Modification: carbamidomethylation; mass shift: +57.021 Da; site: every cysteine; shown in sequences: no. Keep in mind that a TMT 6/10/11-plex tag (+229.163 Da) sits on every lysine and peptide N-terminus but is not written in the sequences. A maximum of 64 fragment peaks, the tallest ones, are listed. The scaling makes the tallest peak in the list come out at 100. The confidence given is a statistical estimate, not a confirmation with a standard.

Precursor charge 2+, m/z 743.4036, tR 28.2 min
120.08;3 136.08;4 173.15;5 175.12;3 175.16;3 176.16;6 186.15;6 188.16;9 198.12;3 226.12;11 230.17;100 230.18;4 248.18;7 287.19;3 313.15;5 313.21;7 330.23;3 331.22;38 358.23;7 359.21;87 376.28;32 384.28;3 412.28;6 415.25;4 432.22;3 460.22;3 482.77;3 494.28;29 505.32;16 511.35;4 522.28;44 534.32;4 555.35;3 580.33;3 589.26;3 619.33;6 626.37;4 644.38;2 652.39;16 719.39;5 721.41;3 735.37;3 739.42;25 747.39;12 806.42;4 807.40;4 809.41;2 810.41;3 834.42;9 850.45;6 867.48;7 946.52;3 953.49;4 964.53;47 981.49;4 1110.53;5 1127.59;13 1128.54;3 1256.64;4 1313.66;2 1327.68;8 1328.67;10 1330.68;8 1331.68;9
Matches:
- EYPQSFEK (99%)
Modifications: only the fixed ones
Elemental formula: C63[13C]8H106N12[15N]2O20
Monoisotopic mass: 1484.7917 Da
Precursor mass error: +0.6 ppm
Explained intensity: 77%
Cleavages seen: 7 of 7
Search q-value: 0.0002
Assigned peaks: 120.08 is immonium F; 136.08 is immonium Y; 198.12 is int(PQ-CO); 226.12 is int(PQ); 230.17 is cleaved tag; 313.15 is int(PQS); 331.22 is a1; 359.21 is b1; 376.28 is y1; 460.22 is int(PQSF); 482.77 is y6++; 494.28 is a2; 505.32 is y2; 522.28 is b2; 589.26 is int(PQSFE); 619.33 is b3; 652.39 is y3; 719.39 is a4; 721.41 is y4-H2O; 739.42 is y4; 747.39 is b4; 834.42 is b5; 850.45 is y5-NH3; 867.48 is y5; 946.52 is y6-H2O; 953.49 is a6; 964.53 is y6; 981.49 is b6; 1110.53 is b7; 1127.59 is y7

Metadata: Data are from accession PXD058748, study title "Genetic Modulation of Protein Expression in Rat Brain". Organism: Rattus norvegicus. Sample details: material: whole brain. Peptides were generated by digestion with trypsin. Acquisition details: instrument Orbitrap Fusion, fragmentation HCD.